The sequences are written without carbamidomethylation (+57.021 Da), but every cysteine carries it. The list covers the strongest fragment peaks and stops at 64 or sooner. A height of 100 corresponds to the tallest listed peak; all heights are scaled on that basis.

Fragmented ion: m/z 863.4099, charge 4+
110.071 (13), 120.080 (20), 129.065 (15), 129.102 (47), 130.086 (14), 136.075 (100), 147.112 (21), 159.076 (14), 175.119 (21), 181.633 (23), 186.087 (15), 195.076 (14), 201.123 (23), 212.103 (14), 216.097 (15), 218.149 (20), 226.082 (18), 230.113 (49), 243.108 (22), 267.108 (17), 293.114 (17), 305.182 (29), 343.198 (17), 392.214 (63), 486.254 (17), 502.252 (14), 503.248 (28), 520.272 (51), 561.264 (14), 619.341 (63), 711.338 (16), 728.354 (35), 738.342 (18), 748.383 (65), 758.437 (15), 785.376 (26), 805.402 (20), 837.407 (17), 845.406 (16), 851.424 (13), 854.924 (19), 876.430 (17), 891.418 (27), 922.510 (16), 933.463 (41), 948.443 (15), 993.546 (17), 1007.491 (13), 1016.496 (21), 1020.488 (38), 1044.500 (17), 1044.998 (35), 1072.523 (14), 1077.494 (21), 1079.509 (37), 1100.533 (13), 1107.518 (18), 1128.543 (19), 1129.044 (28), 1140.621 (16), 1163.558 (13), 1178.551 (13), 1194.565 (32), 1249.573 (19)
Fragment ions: no ion series assigned
Shortlist: unknown

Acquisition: Taxonomy: Mus musculus. Sample conditions: material: keratinocytes; genotype: Cre-inducible TurboID-MAP3K1 transgenic. The protease used was trypsin. Which instrument and fragmentation? Orbitrap Eclipse and HCD.